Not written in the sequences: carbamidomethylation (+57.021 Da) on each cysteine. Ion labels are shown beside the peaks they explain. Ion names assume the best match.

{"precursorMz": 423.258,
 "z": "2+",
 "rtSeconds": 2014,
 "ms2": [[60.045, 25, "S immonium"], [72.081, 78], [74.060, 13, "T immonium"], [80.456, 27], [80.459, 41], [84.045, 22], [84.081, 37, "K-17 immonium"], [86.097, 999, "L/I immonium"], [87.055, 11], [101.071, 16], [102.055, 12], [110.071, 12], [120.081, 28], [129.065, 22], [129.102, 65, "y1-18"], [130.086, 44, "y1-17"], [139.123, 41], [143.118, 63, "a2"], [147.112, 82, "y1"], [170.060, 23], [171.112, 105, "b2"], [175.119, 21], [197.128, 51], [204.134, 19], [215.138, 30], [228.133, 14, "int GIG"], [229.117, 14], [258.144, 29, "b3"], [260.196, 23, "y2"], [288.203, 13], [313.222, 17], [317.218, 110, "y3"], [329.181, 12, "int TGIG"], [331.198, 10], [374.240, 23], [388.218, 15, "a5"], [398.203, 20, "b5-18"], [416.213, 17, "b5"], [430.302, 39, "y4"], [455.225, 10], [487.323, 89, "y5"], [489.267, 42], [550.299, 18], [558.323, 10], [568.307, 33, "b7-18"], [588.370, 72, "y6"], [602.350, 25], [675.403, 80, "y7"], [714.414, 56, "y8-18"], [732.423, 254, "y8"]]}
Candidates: {"LGSTGIGIK": "confident"}
Mods: none; Elemental formula: C37H68N10O12; Monoisotopic mass: 844.5018 Da; Share of listed intensity explained: 78%; Cleavages seen: 8 of 8; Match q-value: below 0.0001; Protein match: Proteasome subunit alpha type (A0A3Q0KE53); Location: 33-41; Neutral mass: 844.501 Da

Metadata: Sampled organism(s): Schistosoma mansoni. Sample conditions: material: esophageal fragment of adult worm; time: adult, 45 days after mouse infection. The protease here was trypsin. Spectra were acquired on Q Exactive HF.